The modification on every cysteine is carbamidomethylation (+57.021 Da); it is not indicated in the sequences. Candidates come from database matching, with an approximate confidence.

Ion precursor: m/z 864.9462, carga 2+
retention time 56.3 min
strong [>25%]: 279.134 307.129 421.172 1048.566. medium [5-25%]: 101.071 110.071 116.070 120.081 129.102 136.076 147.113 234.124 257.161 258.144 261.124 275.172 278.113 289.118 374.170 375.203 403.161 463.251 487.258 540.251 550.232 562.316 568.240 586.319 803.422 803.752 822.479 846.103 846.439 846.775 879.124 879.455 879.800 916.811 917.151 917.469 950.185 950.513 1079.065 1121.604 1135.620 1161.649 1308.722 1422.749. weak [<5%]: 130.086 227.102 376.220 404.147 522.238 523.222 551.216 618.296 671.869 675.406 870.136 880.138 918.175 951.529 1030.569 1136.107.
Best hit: [Acetyl]-TYNFLPEFLVSTQK
Est. probability: 0.99
Mods: acetylation on the N-terminus | Formula: C82H121N17O24 | Theoretical neutral mass: 1727.8770 Da | Mass error: +0.5 ppm | Explained intensity: 67% | Cleavages seen: 12 of 13 | Source protein: Leukocyte elastase inhibitor (SERPINB1, P30740) | Species: Homo sapiens | Measured neutral mass: 1727.878 Da | Order taken from the database: T1-Y2
Peak assignments: 147.113 y1+ | 275.172 y2+ | 376.220 y3+ | 463.251 y4+ | 562.316 y5+ | 675.406 y6+ | 822.479 y7+ | 951.529 y8+ | 1048.566 y9+ | 1161.649 y10+ | 1308.722 y11+ | 1422.749 y12+ | 307.129 b2+ | 421.172 b3+ | 568.240 b4+ | 129.102 y1-H2O+ | 130.086 y1-NH3+ | 257.161 y2-H2O+ | 258.144 y2-NH3+ | 1030.569 y9-H2O+ | 289.118 b2-H2O+ | 403.161 b3-H2O+ | 404.147 b3-NH3+ | 550.232 b4-H2O+ | 551.216 b4-NH3+ | 116.070 a1+ | 279.134 a2+ | 227.102 PE internal | 278.113 YN internal | 374.170 PEF internal | 375.203 NFL internal | 487.258 FLPE internal | 101.071 Imm-Q | 120.081 Imm-F | 136.076 Imm-Y

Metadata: In terms of species, the sample is from Homo sapiens. Enzyme used for proteolysis: trypsin. Peptide fragmentation: HCD.